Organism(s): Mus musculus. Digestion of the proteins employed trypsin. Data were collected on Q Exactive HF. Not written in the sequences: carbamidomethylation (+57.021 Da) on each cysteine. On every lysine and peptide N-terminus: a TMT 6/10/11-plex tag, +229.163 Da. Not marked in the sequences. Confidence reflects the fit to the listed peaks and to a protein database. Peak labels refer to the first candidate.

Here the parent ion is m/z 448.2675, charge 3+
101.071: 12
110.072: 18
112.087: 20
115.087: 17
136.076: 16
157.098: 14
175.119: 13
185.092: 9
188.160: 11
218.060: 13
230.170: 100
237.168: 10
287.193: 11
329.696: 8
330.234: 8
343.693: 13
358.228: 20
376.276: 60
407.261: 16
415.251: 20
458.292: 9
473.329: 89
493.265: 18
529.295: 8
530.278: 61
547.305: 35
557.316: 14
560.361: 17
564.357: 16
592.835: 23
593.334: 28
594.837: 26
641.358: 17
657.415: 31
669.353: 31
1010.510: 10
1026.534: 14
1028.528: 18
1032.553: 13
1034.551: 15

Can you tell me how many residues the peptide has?
Length: 9 residues.

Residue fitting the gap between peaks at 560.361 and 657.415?
Peak-to-peak difference 97.054; matches proline (P), residue mass 97.053.

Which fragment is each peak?
immonium R-NH3 112.087, internal-PS-CO 157.098, internal-PS 185.092, intact tag 230.170, y2++ 237.168, b1 287.193, a2 330.234, b5++ 343.693, b2 358.228, y1 376.276, y5++ 407.261, b3 415.251, y2 473.329, b4 530.278, y3 560.361, y4 657.415, b5-NH3 669.353

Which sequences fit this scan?
GAGDRPSPK (0.99)

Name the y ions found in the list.
y1, y2, y3, y4 and y5.